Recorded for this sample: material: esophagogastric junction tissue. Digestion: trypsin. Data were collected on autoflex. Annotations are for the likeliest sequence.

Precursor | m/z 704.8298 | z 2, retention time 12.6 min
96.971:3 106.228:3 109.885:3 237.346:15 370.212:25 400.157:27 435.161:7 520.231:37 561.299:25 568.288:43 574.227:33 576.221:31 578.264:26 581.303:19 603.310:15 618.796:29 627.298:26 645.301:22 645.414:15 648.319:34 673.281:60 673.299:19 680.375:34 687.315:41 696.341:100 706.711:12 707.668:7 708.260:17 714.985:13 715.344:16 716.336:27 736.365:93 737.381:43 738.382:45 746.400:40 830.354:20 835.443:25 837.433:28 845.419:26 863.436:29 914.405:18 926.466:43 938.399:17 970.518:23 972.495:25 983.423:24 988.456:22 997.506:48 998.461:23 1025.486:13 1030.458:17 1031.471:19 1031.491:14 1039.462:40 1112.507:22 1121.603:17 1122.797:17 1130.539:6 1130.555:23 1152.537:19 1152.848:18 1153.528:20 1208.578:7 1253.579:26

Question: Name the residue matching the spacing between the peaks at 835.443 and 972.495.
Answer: The gap equals 137.052 and corresponds to histidine (H), which has a residue mass of 137.059.

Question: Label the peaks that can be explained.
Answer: 370.21 is y3; 736.37 is y6; 835.44 is y7; 972.50 is y8; 574.23 is b5; 673.30 is b6; 938.40 is b8; 1039.46 is b9; 520.23 is b9^2; 1152.54 is b10; 1253.58 is b11; 627.30 is b11^2; 581.30 is y5-18; 618.80 is b11-17^2; 645.30 is a6

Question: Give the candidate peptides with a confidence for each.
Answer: SSDFHVHQTITH
Match confidence: very strong, 99%
Next best: nothing close

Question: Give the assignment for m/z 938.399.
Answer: At m/z 938.399 the ion is b8, which denotes the first 8 residues (SSDFHVHQ), charge 1+.